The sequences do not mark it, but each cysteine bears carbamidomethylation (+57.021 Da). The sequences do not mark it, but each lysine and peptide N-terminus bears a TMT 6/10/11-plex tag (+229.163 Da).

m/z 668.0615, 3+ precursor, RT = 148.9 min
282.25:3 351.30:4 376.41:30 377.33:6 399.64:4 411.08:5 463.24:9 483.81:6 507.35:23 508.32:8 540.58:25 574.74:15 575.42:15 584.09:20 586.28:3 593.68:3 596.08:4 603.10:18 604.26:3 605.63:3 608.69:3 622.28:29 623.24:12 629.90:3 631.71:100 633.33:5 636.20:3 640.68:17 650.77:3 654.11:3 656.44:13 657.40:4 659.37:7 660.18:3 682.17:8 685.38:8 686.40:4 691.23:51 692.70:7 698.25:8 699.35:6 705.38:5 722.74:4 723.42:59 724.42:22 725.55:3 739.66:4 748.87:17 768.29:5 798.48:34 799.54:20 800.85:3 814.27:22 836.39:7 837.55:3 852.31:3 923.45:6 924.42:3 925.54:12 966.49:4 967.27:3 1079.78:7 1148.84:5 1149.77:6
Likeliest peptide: INVEIPALSITDMK - 0.99
Mods: only the fixed ones
Formula: C84[13C]8H158N18[15N]2O26S
Mass error: +2.0 ppm
Measured neutral mass: 2001.163 Da
Stretches of unproven order: I1-E4, P6-A7
Peaks accounted for: 376.41 = y1, 377.33 = y1 isotope, 483.81 = b7^2+, 507.35 = y2, 508.32 = y2 isotope, 540.58 = b8^2+, 584.09 = b9^2+, 603.10 = y9^2+, 622.28 = y3, 623.24 = y3 isotope, 631.71 = b10-H2O^2+, 640.68 = b10^2+, 659.37 = y10^2+, 682.17 = b11-H2O^2+, 685.38 = b4, 686.40 = b4 isotope, 691.23 = b11^2+, 705.38 = y4-H2O, 723.42 = y4, 724.42 = y4 isotope, 748.87 = b12^2+, 798.48 = b5, 799.54 = b5 isotope, 814.27 = b13^2+, 836.39 = y5, 837.55 = y5 isotope, 923.45 = y6, 924.42 = y6 isotope, 966.49 = b7, 1079.78 = b8

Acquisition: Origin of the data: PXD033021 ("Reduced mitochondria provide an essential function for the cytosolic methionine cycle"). Biological source: Paratrimastix pyriformis. The proteins underwent trypsin digestion. The spectra come from Orbitrap Fusion, and fragmentation was by CID. Fragment tolerance: 0.5 m/z.